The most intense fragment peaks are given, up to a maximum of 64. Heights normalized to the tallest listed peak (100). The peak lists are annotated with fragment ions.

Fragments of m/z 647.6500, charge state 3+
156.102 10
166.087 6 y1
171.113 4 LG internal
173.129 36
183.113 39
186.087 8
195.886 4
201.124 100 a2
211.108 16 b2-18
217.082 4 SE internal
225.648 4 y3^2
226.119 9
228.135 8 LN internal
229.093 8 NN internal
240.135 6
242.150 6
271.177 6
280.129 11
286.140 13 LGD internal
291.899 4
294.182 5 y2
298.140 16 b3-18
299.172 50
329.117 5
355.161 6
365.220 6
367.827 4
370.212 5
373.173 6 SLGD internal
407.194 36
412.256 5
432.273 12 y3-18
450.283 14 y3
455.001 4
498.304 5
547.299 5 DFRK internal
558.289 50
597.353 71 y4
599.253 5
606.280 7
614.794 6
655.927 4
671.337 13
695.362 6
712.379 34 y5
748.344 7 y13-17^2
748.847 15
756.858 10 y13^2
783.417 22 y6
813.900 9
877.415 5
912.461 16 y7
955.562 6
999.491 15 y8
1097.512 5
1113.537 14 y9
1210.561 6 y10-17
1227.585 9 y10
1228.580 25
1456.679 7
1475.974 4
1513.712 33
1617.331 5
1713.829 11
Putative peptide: EVSLGDLNNSEADFRKF 99%
Error: +0.3 ppm
Share of listed intensity explained: 47%
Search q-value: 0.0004
Order not shown by the fragments: E1-L4, G5-L7

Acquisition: The sample was prepared from Caenorhabditis elegans. The sample: strain: syp-4::ha(ie29); gfp::cosa-1(meIs8); genotype: HA-tagged SYP-4, GFP-tagged COSA-1; material: meiotic nuclei from germline; time: young adult (48 hours after L1); medium: peptone-enriched nematode growth medium with E. coli OP50; treatment: bait: anti-HA antibody (SYP-4::HA); extract: anti-HA immunoprecipitation, in-gel digestion. enzyme=chymotrypsin.